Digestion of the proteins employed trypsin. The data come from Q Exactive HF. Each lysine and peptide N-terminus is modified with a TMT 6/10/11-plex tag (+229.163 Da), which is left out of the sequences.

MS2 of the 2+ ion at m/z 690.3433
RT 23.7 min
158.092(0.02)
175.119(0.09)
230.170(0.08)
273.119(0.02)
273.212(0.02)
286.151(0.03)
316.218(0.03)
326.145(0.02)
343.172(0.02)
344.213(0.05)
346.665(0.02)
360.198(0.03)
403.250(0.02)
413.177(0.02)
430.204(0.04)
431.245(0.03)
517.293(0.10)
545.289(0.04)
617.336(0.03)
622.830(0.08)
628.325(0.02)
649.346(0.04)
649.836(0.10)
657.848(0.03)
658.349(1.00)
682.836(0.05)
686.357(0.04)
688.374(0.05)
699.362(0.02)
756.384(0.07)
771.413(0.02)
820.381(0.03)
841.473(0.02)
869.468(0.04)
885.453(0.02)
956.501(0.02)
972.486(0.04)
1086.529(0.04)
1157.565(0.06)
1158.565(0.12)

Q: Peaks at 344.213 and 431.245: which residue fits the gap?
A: With a residue mass of 87.032, serine (S) matches the gap of 87.032.

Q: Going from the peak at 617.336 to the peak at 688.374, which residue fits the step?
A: The spacing of 71.038 matches alanine (A), whose residue mass is 71.037.

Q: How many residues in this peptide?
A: Length: 11 residues.

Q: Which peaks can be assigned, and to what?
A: 158.092 (y1-NH3); 175.119 (y1); 230.170 (cleaved tag); 273.119 (SGQ internal); 286.151 (y2-NH3); 316.218 (a1); 343.172 (y3-NH3); 344.213 (b1); 360.198 (y3); 403.250 (a2); 430.204 (y4-NH3); 431.245 (b2); 517.293 (a3); 545.289 (b3); 617.336 (y6); 628.325 (b4-CH4SO); 658.349 (precursor-CH4SO^2); 688.374 (y7); 699.362 (b5-CH4SO); 756.384 (b6-CH4SO); 771.413 (y8-CH4SO); 820.381 (b6); 869.468 (b7-CH4SO); 885.453 (y9-CH4SO); 956.501 (b8-CH4SO); 972.486 (y10-CH4SO)

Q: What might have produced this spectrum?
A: NSNM[+15.9949]AGISGQR (0.99)

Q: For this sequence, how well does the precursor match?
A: A theoretical m/z of 690.3486 puts the error at -7.6 ppm.

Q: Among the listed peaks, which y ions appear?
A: y1, y3, y6 and y7.

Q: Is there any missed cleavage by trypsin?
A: No missed cleavages.